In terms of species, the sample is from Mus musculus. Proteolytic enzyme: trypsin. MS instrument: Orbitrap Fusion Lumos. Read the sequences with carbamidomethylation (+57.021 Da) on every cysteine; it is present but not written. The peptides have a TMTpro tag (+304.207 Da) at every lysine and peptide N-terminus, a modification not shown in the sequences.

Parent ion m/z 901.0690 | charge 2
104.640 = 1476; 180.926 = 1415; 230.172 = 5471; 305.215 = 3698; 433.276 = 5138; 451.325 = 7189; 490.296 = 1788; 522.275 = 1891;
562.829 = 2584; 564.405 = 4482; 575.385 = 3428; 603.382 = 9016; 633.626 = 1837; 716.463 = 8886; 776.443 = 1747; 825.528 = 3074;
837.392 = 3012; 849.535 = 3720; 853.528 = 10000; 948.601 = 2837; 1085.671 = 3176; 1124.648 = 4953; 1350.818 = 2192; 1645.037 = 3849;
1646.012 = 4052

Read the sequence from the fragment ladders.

Precursor m/z = 901.0690, charge = 2+, neutral mass = 1800.123 Da.

With water plus a proton (19.018) as the starting point, the y ladder from the C-terminus reads:
y1 451.325: +432.307 = K(+304.21)
y2 564.405: +113.080 = L/I
y ion 849.535: +285.130 = possibly E + R, or V + W (order not shown)
y ion 948.601: +99.066 = V
y ion 1085.671: +137.070 = H
Last y ion to MH+: 715.46 = an unresolved gap

b series, N-terminal residue first, counted from a proton (1.007):
b1 433.276: +432.269 = Q with the terminal +304.21
b2 490.296: +57.020 = G
b3 603.382: +113.086 = L/I
b4 716.463: +113.081 = L/I
b5 853.528: +137.065 = H
b ion 1124.648: +271.120 = possibly D + R (order not shown)
b ion 1350.818: +226.170 = perhaps L/I + L/I
From the end of the b ladder to the whole peptide (MH+, less water): 432.30 = K(+304.21)

The complement of y 849.535 lies 172.04 from b 1124.648: possibly D + G (order not shown)
The complement of y 564.405 lies 113.09 from b 1124.648: L/I

So far the sequence reads QGLLHV[172.04 Da]LLK, with masses in place of the unread parts. L = Leu or Ile.

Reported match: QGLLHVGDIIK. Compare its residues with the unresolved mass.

Gap 172.04 -> GD (172.048)
Total: 1800.112 Da calculated, 1800.123 Da from the precursor.

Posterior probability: 0.99
What each peak is: 305.215 [tag ion] | 433.276 [b1] | 451.325 [y1] | 490.296 [b2] | 562.829 [b8 2+] | 564.405 [y2] | 575.385 [a3] | 603.382 [b3] | 716.463 [b4] | 825.528 [a5] | 849.535 [y5] | 853.528 [b5] | 948.601 [y6] | 1085.671 [y7] | 1124.648 [b8] | 1350.818 [b10]